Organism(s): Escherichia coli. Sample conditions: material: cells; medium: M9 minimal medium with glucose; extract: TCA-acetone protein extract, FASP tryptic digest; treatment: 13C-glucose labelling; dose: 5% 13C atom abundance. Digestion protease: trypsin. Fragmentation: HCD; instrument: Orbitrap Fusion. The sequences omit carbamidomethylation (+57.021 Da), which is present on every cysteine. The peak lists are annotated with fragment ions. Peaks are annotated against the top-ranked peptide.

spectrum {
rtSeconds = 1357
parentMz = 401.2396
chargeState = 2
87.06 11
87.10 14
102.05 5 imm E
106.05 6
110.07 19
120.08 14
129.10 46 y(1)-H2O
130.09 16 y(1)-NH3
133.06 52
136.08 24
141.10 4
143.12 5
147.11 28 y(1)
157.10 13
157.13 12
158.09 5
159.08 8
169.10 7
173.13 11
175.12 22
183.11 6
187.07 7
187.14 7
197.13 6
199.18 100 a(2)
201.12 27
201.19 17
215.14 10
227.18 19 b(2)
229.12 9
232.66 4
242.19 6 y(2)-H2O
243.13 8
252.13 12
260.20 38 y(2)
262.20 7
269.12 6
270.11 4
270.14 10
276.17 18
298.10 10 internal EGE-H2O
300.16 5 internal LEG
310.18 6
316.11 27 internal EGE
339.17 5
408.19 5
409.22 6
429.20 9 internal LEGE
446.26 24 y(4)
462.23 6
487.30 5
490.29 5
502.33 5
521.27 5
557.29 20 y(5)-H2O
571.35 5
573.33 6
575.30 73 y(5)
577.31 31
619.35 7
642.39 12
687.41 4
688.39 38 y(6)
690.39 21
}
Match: LLEGELK
Reliability: high
Lower-ranked matches: n/a
Calculated monoisotopic mass: 800.4644 Da | Precursor error: +0.3 ppm | Cleavages seen: 5 of 6 | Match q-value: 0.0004 | Protein: Aldehyde dehydrogenase B (aldB, P37685) | Position in protein: 380-386 | Taxon: Escherichia coli | Measured neutral mass: 800.465 Da | Residues whose order the peaks leave open: G4-E5